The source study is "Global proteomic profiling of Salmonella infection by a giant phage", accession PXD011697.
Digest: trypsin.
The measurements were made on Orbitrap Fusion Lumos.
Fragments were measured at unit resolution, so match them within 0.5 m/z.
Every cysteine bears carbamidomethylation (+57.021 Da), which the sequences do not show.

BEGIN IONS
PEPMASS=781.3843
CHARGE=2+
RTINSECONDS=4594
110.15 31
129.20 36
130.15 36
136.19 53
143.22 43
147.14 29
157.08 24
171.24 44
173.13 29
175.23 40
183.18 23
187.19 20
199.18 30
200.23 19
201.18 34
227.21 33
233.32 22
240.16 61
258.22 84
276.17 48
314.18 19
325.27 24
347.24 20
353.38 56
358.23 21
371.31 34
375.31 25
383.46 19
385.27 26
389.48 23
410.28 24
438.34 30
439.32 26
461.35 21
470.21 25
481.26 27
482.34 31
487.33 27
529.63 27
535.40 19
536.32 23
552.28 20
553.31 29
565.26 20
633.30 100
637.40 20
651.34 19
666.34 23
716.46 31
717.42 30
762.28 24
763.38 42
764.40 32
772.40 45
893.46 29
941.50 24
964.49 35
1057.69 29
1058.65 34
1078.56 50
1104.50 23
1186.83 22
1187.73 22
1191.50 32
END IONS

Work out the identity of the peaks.
129.20: y1-H2O
143.22: a2
147.14: y1
171.24: b2
240.16: b3-H2O
258.22: b3
276.17: y2
353.38: b4-H2O
371.31: b4
536.32: y4
633.30: y5
762.28: y6
772.40: prec-H2O++
893.46: y7
964.49: y8
1078.56: y9
1191.50: y10

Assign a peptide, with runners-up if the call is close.
1. AVSLINAMEPEMEK: almost certain, 99%

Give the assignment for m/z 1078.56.
The m/z 1078.56 peak is y9, meaning the last 9 residues (NAMEPEMEK), charge 1+.

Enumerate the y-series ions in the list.
y1, y2, y4, y5, y6, y7, y8, y9 and y10.

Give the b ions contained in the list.
b2, b3 and b4.